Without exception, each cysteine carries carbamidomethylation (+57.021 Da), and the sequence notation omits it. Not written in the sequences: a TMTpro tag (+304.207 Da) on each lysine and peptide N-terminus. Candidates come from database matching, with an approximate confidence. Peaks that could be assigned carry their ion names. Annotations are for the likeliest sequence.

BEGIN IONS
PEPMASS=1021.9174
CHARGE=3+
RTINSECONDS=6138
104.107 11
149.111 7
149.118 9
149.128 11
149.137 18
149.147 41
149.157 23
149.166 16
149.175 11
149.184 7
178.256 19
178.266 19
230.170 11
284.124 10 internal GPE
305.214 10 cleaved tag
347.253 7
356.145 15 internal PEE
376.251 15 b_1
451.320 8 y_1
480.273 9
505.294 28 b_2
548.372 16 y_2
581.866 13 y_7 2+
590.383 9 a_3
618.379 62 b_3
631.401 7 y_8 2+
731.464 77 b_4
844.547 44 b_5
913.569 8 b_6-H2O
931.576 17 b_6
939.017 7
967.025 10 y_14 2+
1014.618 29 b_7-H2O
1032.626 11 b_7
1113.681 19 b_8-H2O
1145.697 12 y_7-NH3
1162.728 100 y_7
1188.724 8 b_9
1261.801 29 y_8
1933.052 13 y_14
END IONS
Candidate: AELLISTVGPEECVVPFLTRPK, almost certain, 99%
Monoisotopic mass: 3062.7335 Da
Explained intensity: 72%
Protein match: Methionine--tRNA ligase, cytoplasmic (Mars1, Q68FL6)
Residues: 26-47
Precursor neutral mass: 3062.730 Da
Residues the ladder does not order: P10-V14, P16-R20

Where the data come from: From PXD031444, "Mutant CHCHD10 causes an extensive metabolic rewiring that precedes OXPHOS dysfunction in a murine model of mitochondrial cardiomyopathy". This one is from Mus musculus. Experimental condition: material: heart. Peptides were generated by digestion with trypsin. The fragmentation method was HCD, and the measurements were made on Orbitrap Fusion Lumos.